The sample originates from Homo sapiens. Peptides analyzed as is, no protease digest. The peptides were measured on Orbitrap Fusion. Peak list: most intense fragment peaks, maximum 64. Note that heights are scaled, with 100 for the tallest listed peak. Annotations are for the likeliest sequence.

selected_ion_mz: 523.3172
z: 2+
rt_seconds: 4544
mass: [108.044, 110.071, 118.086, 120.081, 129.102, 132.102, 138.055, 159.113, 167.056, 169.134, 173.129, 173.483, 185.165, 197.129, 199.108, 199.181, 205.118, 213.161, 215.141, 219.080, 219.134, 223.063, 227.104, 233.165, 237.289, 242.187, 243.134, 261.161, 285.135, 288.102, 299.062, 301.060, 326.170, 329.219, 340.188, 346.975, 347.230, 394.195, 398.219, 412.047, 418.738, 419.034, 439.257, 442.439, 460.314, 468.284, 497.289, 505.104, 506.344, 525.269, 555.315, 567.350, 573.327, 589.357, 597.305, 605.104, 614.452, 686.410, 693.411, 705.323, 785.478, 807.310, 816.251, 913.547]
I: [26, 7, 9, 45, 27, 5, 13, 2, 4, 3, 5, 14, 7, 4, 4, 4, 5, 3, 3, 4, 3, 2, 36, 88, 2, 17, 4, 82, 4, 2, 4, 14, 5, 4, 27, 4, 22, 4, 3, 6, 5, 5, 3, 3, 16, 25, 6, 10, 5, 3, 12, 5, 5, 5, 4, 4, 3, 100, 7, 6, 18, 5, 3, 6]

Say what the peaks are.
120.081 is Imm-F; 132.102 is y1; 169.134 is int VP-CO; 185.165 is int LV-CO; 197.129 is int VP; 199.108 is int PE-CO; 213.161 is int LV; 215.141 is int EI-CO; 219.134 is y2; 227.104 is int PE; 233.165 is a2; 242.187 is int IK; 243.134 is int EI; 261.161 is b2; 326.170 is int VPE; 329.219 is y3-H2O; 340.188 is int PEI; 347.230 is y3; 439.257 is int LVPE; 460.314 is y4; 468.284 is int PEIK; 555.315 is int PEIKS; 589.357 is y5; 686.410 is y6; 785.478 is y7

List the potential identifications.
* FLVPEIKSL: near certain, 99%